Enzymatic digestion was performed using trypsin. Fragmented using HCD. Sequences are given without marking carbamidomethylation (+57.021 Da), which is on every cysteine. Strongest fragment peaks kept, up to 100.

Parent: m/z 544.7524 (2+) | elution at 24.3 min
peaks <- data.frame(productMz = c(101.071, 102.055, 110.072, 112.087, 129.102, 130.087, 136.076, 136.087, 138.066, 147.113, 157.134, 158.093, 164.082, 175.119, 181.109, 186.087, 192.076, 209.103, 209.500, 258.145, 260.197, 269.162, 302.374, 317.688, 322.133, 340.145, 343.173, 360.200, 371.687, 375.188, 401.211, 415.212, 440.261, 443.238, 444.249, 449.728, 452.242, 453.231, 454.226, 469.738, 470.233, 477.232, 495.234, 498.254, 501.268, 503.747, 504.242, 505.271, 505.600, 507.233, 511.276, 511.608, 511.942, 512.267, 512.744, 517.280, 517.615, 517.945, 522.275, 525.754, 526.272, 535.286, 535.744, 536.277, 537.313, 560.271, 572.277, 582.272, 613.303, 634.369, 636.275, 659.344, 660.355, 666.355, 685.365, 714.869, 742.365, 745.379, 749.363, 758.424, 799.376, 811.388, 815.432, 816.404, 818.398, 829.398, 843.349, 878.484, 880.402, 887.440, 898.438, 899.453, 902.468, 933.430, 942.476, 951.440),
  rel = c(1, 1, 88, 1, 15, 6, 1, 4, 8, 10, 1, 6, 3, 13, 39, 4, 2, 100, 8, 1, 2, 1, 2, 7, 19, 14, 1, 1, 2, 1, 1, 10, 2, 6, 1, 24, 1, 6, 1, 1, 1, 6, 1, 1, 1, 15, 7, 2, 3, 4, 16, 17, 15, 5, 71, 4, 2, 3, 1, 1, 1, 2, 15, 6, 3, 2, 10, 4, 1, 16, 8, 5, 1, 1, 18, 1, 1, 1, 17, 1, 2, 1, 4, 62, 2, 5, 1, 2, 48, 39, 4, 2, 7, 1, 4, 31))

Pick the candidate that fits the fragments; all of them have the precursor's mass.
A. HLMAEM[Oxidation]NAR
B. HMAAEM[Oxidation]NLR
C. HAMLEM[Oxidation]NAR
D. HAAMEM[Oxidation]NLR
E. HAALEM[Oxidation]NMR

Candidate C. The counts of b and y ions that match are 8 for A, 5 for B, 13 for C, 4 for D and 5 for E.

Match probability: 99%
Matched peaks: 175.12: y(1); 360.20: y(3); 507.23: y(4); 636.28: y(5); 749.36: y(6); 375.19: y(6)^2; 880.40: y(7); 951.44: y(8); 209.10: b(2); 340.15: b(3); 453.23: b(4); 582.27: b(5); 843.35: b(7); 158.09: y(1)-NH3; 343.17: y(3)-NH3; 443.24: y(4)-CH4SO; 572.28: y(5)-CH4SO; 685.37: y(6)-CH4SO; 816.40: y(7)-CH4SO; 887.44: y(8)-CH4SO; 933.43: y(8)-H2O; 322.13: b(3)-H2O; 181.11: a(2); 535.74: prec-H2O^2; 186.09: int. NA; 102.06: imm. E; 110.07: imm. H; 112.09: imm. R-NH3